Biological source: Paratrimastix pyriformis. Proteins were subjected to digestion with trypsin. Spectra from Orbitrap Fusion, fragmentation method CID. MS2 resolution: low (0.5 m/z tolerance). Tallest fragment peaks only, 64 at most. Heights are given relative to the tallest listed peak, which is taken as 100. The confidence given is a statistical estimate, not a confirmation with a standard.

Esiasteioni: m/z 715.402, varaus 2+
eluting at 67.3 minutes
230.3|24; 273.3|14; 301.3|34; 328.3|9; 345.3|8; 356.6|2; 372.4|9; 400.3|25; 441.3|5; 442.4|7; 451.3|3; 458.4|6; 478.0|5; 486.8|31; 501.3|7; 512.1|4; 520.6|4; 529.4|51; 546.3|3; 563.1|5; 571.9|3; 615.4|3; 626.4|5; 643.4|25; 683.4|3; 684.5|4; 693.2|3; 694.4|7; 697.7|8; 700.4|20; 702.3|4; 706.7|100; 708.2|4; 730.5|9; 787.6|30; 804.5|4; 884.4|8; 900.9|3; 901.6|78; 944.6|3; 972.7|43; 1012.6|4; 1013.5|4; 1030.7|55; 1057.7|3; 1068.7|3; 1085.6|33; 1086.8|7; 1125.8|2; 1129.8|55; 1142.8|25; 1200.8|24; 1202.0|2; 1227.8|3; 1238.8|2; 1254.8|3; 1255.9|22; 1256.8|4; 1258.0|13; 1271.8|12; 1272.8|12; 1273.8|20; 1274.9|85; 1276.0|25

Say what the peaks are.
ion	m/z
y3	345.3
y4	458.4
y7	700.4
y9	901.6
y10	1030.7
y11	1129.8
b1	301.3
b2	400.3
b5	730.5
b8	972.7
b9	1085.6
b10	1142.8
b11	1255.9
y3-NH3	328.3
y4-NH3	441.3
y10-H2O	1012.6
b9-NH3	1068.7
b10-NH3	1125.8
b11-NH3	1238.8
a1	273.3
a2	372.4
a3	501.3
a4	615.4
a8	944.6
a9	1057.7
a11	1227.8
y5 or b3	529.4
b4 or y6	643.4
y8 or b6	787.6
prec-H2O 2+	706.7
b9 isotope	1086.8
b11 isotope	1256.8

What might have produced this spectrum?
[TMT6plex]-AVENSGNAIGIR, 99%

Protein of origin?
Proteasome subunit alpha type-3 (PAPYR_10612, A0ABQ8U9T7), residues 31 to 42.

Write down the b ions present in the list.
b1, b2, b5, b8, b9, b10 and b11.

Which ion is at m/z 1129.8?
The signal at m/z 1129.8 is annotated y11: the last 11 residues (VENSGNAIGIR), charge 1+.